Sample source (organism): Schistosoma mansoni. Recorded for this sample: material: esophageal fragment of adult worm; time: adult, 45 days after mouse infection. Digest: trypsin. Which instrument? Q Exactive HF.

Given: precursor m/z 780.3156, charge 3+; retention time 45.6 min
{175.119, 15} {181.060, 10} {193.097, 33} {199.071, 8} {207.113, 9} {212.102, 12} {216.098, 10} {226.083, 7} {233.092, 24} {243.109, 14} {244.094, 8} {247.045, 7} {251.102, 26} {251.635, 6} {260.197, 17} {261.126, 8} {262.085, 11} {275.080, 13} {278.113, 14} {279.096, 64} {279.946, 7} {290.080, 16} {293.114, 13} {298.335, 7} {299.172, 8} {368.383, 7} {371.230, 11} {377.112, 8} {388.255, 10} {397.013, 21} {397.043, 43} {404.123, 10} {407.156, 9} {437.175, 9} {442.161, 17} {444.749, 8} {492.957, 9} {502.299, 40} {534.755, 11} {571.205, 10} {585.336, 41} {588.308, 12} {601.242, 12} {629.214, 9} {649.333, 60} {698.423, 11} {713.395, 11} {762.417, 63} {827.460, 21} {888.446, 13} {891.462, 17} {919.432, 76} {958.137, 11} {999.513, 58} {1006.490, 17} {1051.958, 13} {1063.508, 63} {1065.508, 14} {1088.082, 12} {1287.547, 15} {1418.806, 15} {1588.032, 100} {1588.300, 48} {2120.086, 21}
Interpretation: YDYENC[Carbamidomethyl]ESSQGDEIM[Oxidation]NQLK
Confidence in the match: 99%
Other candidates: -
Modifications: carbamidomethylation on C6 and oxidation on M15
Theoretical neutral mass: 2337.9366 Da
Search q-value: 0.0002
Source protein: phosphoglucomutase (alpha-D-glucose-1,6-bisphosphate-dependent) (A0A5K4FE41)
Precursor neutral mass: 2337.925 Da
Fragment ions:
{175.119, 15}(?) {181.060, 10}(?) {193.097, 33}(?) {199.071, 8}(?) {207.113, 9}(?) {212.102, 12}(?) {216.098, 10}(?) {226.083, 7}(?) {233.092, 24}(?) {243.109, 14}(?) {244.094, 8}(?) {247.045, 7}(?) {251.102, 26}(a2) {251.635, 6}(?) {260.197, 17}(y2) {261.126, 8}(?) {262.085, 11}(?) {275.080, 13}(?) {278.113, 14}(?) {279.096, 64}(b2) {279.946, 7}(?) {290.080, 16}(?) {293.114, 13}(?) {298.335, 7}(?) {299.172, 8}(?) {368.383, 7}(?) {371.230, 11}(y3-NH3) {377.112, 8}(internal-C[Carbamidomethyl]ES) {388.255, 10}(y3) {397.013, 21}(?) {397.043, 43}(?) {404.123, 10}(internal-ENC[Carbamidomethyl]) {407.156, 9}(internal-YEN) {437.175, 9}(?) {442.161, 17}(b3) {444.749, 8}(?) {492.957, 9}(?) {502.299, 40}(y4) {534.755, 11}(?) {571.205, 10}(b4) {585.336, 41}(y5-CH4SO) {588.308, 12}(?) {601.242, 12}(?) {629.214, 9}(?) {649.333, 60}(y5) {698.423, 11}(y6-CH4SO) {713.395, 11}(?) {762.417, 63}(y6) {827.460, 21}(y7-CH4SO) {888.446, 13}(?) {891.462, 17}(y7) {919.432, 76}(?) {958.137, 11}(?) {999.513, 58}(y9-CH4SO) {1006.490, 17}(y8) {1051.958, 13}(?) {1063.508, 63}(y9) {1065.508, 14}(?) {1088.082, 12}(?) {1287.547, 15}(?) {1418.806, 15}(?) {1588.032, 100}(?) {1588.300, 48}(?) {2120.086, 21}(?)